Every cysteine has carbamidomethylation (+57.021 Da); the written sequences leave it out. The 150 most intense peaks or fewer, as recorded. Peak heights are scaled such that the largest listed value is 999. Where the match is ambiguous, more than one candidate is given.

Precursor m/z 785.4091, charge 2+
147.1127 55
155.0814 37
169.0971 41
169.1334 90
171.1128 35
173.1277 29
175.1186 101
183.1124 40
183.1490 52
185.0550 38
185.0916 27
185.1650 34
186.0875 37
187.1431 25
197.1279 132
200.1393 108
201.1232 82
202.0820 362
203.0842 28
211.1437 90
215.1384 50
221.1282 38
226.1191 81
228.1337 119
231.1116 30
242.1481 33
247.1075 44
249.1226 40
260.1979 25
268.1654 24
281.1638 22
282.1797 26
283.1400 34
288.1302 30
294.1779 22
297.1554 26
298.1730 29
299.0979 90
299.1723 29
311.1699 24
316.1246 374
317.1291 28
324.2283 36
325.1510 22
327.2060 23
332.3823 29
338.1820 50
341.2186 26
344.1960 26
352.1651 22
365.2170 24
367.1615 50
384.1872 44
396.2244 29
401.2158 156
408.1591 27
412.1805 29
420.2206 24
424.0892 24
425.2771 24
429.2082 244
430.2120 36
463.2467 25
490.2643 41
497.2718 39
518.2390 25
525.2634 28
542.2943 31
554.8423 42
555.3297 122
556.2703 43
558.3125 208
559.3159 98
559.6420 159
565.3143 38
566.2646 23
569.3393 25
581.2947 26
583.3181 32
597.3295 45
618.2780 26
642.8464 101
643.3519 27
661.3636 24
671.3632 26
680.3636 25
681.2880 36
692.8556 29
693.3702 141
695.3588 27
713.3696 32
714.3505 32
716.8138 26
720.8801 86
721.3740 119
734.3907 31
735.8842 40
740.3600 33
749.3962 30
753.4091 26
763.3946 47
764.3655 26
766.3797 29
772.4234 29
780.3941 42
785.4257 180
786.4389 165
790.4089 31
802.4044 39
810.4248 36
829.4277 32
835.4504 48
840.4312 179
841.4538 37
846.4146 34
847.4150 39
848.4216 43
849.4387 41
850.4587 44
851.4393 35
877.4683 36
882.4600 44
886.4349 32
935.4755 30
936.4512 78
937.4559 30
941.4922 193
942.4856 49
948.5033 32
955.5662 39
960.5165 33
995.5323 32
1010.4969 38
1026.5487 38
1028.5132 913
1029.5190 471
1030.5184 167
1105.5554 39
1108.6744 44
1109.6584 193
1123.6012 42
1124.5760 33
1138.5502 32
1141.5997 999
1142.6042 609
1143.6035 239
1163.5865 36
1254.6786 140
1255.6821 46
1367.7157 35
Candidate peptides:
1) SNNIISTFQNLYR	90%
Mods: none
Precursor error: +5.7 ppm
Protein match: SR-related and CTD-associated factor 8 (SCAF8, Q9UPN6)
Residues: 89-101
Stretches of unproven order: S1-N2, S6-T7, N10-L11
Fragment matches: 173.13 -> internal IS-CO; 175.12 -> y1; 183.11 -> internal IS-H2O; 185.06 -> b2-NH3; 200.14 -> internal NI-CO; 201.12 -> internal IS; 202.08 -> b2; 203.08 -> b2 13C; 221.13 -> internal TF-CO; 228.13 -> internal NI; 231.11 -> internal TF-H2O; 249.12 -> internal TF; 288.13 -> a3; 299.10 -> b3-NH3; 316.12 -> b3; 317.13 -> b3 13C; 338.18 -> y2; 341.22 -> internal NII; 401.22 -> a4; 412.18 -> b4-NH3; 429.21 -> b4; 430.21 -> b4 13C; 525.26 -> b5-NH3; 542.29 -> b5; 565.31 -> y4; 693.37 -> y5; 840.43 -> y6; 1010.50 -> y8-H2O; 1028.51 -> y8; 1029.52 -> y8 13C; 1030.52 -> y8 13C2; 1124.58 -> y9-NH3; 1141.60 -> y9; 1142.60 -> y9 13C; 1143.60 -> y9 13C2; 1254.68 -> y10; 1255.68 -> y10 13C

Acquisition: Taxonomy: Homo sapiens. Conditions of this sample: strain: NB4; material: cells; medium: RPMI-1640; method: label-free nanoLC-MS/MS, Q Exactive, Top10 HCD. Frag. method: HCD.